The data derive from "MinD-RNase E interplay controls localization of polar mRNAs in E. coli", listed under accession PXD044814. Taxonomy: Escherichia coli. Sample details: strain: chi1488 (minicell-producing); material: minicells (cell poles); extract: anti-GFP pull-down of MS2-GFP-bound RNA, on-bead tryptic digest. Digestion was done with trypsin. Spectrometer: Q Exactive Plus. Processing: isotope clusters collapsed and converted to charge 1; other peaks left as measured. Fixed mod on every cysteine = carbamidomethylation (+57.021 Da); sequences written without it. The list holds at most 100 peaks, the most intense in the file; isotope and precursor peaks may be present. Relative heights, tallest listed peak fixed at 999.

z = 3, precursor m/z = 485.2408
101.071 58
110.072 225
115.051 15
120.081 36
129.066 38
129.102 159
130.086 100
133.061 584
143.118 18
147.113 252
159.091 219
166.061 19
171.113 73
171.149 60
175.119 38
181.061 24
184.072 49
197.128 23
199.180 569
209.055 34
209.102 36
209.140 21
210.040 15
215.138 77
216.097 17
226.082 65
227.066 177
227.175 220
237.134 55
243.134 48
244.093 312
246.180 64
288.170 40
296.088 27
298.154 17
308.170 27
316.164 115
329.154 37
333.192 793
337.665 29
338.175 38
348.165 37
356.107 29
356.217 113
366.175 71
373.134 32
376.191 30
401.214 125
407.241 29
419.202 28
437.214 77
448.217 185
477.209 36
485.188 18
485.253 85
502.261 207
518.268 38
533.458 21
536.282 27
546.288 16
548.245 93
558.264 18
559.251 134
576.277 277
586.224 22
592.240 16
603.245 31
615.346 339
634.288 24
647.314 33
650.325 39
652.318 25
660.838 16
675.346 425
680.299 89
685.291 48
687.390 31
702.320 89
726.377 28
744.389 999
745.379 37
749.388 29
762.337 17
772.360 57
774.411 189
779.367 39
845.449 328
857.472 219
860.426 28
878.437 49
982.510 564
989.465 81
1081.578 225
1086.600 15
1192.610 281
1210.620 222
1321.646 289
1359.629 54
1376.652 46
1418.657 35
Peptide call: DQEVHAVVQDWK (0.99)
Modified residues: none
Formula: C64H96N18O21
Theoretical neutral mass: 1452.6997 Da
Precursor mass error: +0.6 ppm
Share of listed intensity explained: 56%
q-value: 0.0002
From protein: DNA translocase FtsK (ftsK, Q8X5H9)
Protein positions: 1237-1248
Precursor neutral mass: 1452.701 Da
Identified fragments:
147.113	y1
333.192	y2
448.217	y3
576.277	y4
675.346	y5
338.175	y5(2+)
774.411	y6
845.449	y7
982.510	y8
1081.578	y9
1210.620	y10
244.093	b2
373.134	b3
680.299	b6
779.367	b7
878.437	b8
129.102	y1-H2O
130.086	y1-NH3
316.164	y2-NH3
558.264	y4-H2O
559.251	y4-NH3
1192.610	y10-H2O
1321.646	y11-NH3
660.838	y11-H2O(2+)
226.082	b2-H2O
227.066	b2-NH3
356.107	b3-NH3
592.240	b5-NH3
762.337	b7-NH3
860.426	b8-H2O
989.465	b9-NH3
216.097	a2
143.118	AV-CO internal
171.113	AV internal
209.102	HA internal
209.140	VH-CO internal
237.134	VH internal
308.170	VHA internal
348.165	EVH-H2O internal
366.175	EVH internal
407.241	VHAV internal
437.214	EVHA internal
101.071	immonium Q
110.072	immonium H
159.091	immonium W